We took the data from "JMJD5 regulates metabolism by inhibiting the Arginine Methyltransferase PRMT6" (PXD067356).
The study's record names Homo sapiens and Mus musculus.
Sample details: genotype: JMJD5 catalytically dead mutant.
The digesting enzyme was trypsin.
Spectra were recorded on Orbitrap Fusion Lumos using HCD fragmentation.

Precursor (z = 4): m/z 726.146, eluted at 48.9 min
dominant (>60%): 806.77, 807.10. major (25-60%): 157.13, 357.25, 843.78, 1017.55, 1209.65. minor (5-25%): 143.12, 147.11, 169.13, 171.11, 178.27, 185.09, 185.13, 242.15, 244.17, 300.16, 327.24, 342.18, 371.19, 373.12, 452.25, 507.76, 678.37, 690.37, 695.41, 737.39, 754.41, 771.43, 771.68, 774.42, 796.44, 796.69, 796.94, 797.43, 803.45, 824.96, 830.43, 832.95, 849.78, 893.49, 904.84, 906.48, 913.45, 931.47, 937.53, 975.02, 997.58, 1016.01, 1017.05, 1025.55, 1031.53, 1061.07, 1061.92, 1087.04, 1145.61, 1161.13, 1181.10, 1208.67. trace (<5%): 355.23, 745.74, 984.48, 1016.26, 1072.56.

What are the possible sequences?
1. AIGIEPSLATYHHIIRLFDQPGDPLK: 99%

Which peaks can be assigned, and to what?
internal IG-CO (143.12), y1 (147.11), a2 (157.13), internal IG (171.11), internal PS (185.09), b2 (185.13), b3 (242.15), internal GIE (300.16), a4 (327.24), b4 (355.23), y3 (357.25), y7-NH3 (737.39), y7 (754.41), y20+++ (774.42), y21+++ (806.77), y21+++ isotope (807.10), y14++ (824.96), y22+++ (849.78), y15++ (893.49), y24+++ (906.48), y16++ (975.02), y17++ (1025.55), y18++ (1061.07), y20++ (1161.13), y21++ (1209.65)

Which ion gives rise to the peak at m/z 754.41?
That's y7 at m/z 754.41, in other words the last 7 residues (QPGDPLK), charge 1+.

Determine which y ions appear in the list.
y1, y3, y7, y14, y15, y16, y17, y18, y20, y21, y22 and y24.

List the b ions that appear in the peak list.
b2, b3 and b4.